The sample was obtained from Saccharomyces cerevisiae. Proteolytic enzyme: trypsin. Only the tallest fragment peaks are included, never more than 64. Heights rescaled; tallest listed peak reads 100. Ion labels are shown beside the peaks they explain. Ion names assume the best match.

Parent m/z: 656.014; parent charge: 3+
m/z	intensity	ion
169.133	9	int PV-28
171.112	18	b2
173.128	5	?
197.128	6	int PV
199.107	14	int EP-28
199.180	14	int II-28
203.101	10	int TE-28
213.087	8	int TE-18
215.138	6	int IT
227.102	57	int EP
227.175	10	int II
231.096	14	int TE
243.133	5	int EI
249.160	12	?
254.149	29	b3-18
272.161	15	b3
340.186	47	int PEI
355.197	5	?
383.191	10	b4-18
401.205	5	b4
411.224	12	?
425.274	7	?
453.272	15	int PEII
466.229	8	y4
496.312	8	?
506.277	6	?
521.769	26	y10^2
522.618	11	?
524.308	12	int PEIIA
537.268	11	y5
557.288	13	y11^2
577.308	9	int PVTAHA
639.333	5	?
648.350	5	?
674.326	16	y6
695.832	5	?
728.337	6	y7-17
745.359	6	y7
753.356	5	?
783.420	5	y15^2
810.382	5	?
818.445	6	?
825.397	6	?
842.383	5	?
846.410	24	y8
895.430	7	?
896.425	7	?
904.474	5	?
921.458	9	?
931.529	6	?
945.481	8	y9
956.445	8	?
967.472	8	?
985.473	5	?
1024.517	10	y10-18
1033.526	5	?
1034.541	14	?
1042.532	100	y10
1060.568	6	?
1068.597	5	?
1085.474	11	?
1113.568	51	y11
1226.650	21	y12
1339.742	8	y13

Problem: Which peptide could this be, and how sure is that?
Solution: GITEPEIIAPVTAHAGFDK - 99%

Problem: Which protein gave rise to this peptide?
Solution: Sphingosine-1-phosphate lyase (DPL1, Q05567), residues 255 to 273.

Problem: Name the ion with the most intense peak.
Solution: The ion observed at m/z 1042.532 is y10. It represents the last 10 residues (PVTAHAGFDK), charge 1+.